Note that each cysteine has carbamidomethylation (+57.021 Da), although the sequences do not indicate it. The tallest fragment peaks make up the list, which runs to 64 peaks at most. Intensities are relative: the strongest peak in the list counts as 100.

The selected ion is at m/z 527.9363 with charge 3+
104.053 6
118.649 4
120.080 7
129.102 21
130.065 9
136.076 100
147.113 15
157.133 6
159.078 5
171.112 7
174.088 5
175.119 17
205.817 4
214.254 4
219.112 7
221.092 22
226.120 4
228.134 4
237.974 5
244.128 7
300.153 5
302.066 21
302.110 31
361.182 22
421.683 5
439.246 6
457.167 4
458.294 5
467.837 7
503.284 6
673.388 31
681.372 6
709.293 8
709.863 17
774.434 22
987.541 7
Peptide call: YGMDKNVTGLENIK
Estimated probability: 0.99
PTMs: none
Calculated mass: 1580.7868 Da
Share of listed intensity explained: 61%
Backbone bonds with an ion: 8 of 13
Species: Liquorilactobacillus hordei
Precursor neutral mass: 1580.787 Da
Peak labels: Imm-M (104.053) | y1-H2O (129.102) | Imm-Y (136.076) | y1 (147.113) | int. TG (159.078) | int. GL (171.112) | b2 (221.092) | int. NI (228.134) | int. DK (244.128) | int. GLE (300.153) | y4 (503.284) | y6 (673.388) | b6 (709.293) | y13++ (709.863) | y7 (774.434) | y9 (987.541)

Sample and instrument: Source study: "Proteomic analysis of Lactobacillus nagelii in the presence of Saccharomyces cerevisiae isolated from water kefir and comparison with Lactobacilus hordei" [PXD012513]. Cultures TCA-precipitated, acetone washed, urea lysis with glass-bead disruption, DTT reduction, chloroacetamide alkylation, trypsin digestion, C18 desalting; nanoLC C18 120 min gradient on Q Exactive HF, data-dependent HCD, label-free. Recorded for this sample: organism: Liquorilactobacillus hordei; strain: TMW 1.1822; material: whole culture cells; treatment: none (single culture); time: 10 hour; medium: water kefir medium. Enzymatic digestion was performed using trypsin. Fragmentation by HCD; spectra measured on Q Exactive HF.